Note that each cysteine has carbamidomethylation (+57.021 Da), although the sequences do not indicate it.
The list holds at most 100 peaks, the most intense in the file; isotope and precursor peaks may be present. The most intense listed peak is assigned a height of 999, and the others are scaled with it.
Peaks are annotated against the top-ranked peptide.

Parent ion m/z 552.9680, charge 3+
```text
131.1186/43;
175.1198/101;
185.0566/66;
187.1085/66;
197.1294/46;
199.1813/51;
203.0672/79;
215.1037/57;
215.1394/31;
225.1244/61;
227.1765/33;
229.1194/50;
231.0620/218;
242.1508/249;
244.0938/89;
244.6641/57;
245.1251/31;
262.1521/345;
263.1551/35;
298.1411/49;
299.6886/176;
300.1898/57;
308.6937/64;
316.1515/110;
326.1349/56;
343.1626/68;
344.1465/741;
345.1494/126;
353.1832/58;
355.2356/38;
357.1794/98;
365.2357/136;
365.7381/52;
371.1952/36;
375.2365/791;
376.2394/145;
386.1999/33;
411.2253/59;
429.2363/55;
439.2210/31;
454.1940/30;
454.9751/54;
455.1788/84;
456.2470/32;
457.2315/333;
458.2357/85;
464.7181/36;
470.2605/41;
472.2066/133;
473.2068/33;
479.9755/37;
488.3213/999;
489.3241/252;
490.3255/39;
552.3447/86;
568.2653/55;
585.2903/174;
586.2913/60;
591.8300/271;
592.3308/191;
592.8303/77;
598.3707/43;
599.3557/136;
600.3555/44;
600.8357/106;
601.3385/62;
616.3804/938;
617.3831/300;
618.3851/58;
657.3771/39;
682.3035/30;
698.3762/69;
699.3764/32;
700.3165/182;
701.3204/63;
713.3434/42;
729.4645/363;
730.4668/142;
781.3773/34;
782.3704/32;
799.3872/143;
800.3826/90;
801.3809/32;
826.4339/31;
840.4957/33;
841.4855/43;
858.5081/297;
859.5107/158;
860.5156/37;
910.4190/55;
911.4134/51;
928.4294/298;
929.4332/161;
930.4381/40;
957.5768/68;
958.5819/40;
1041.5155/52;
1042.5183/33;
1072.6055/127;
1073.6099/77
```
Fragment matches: y4 488.3213, y5 616.3804, y3 375.2365, b3 344.1465, y6 729.4645, y2 262.1521, b4 457.2315, y5 M+1 617.3831, b8 928.4294, y7 858.5081, y10-18^2+ 591.8300, y4 M+1 489.3241, IQ internal 242.1508, b2 231.0620, y10-18^2+ M+1 592.3308, b6 700.3165, y5-18^2+ 299.6886, b5 585.2903, b8 M+1 929.4332, y7 M+1 859.5107, y3 M+1 376.2394, b7 799.3872, y6 M+1 730.4668, y6^2+ 365.2357, y5-17 599.3557, QDVE internal 472.2066, y9 1072.6055, b3 M+1 345.1494, a3 316.1515, y10^2+ 600.8357, y1 175.1198, IQD internal 357.1794, QD internal 244.0938, b4 M+1 458.2357, a2 203.0672, y9 M+1 1073.6099, y10-18^2+ M+2 592.8303, QDV internal 343.1626, y8 957.5768, DV-28 internal 187.1085, y5^2+ 308.6937, b6 M+1 701.3204, y10^2+ M+1 601.3385, b5 M+1 586.2913, y5 M+2 618.3851, EIQ-18 internal 353.1832, DV internal 215.1037, y4^2+ 244.6641, y5-18^2+ M+1 300.1898, b3-18 326.1349, a4 429.2363, b5-17 568.2653, b8-18 910.4190, y6^2+ M+1 365.7381, b9 1041.5155, LI-28 internal 199.1813, DL internal 229.1194, y5-17 M+1 600.3555, y5-18 598.3707, y7-17 841.4855, DLIQ internal 470.2605, b8 M+2 930.4381, y8 M+1 958.5819, y11^2+ 657.3771, y4 M+2 490.3255, LIQ internal 355.2356, y7 M+2 860.5156, EIQ internal 371.1952, y2 M+1 263.1551, b7-18 781.3773, QDVE internal M+1 473.2068, y7-18 840.4957, b9 M+1 1042.5183, LI internal 227.1765, IQDV internal 456.2470, b4-18 439.2210, y2-17 245.1251, b6-18 682.3035
Proposed sequence: DDLIQDVEIQIISR
How sure: 99%
Modified residues: none | Monoisotopic mass: 1655.8730 Da | Intensity explained: 91% | Bonds covered: 12 of 13 | Protein match: Glutathione S-transferase C-terminal domain-containing protein (GSTCD, Q8NEC7) | Species: Homo sapiens | Neutral mass: 1655.882 Da | Order not fixed by the main ion series: none

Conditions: organism=Homo sapiens. Proteolysis: trypsin. Fragmentation mode: HCD.